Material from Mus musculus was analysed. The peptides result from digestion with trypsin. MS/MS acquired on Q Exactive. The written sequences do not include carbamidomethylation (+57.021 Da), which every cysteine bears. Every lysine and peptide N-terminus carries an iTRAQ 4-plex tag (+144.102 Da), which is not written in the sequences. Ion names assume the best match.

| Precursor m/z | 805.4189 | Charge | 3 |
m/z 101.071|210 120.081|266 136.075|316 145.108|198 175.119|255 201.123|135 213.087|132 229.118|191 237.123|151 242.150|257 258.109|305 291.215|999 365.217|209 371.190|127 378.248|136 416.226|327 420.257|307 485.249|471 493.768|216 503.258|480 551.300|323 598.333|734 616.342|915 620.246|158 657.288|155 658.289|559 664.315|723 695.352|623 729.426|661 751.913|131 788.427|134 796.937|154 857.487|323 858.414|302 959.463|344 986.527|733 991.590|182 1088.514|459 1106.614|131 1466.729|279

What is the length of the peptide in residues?
It has 19 residues.

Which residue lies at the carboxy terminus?
Lysine [K].

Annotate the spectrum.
{"291.215": "y1 +K", "420.257": "y2 +E", "551.300": "y3 +M", "695.352": "y5 +GS", "858.414": "y6 +Y", "959.463": "y7 +T", "1088.514": "y8 +E", "416.226": "b3 +EAA", "503.258": "b4 +S", "616.342": "b5 +I", "729.426": "b6 +L", "857.487": "b7 +Q", "986.527": "b8 +E", "485.249": "b4-H2O", "598.333": "b5-H2O", "201.123": "int SI", "229.118": "int VE", "242.150": "int LQ", "258.109": "int QE", "371.190": "int LQE", "101.071": "Q immonium", "136.075": "Y immonium", "145.108": "whole tag"}

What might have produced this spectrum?
EAASILQELQVETYGSMEK (confidence 99%)

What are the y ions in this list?
y1, y2, y3, y5, y6, y7 and y8.

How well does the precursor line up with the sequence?
m/z calculated: 805.4170. Resulting error: +2.4 ppm.

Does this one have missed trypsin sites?
Count: 0.

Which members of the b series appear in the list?
b3, b4, b5, b6, b7 and b8.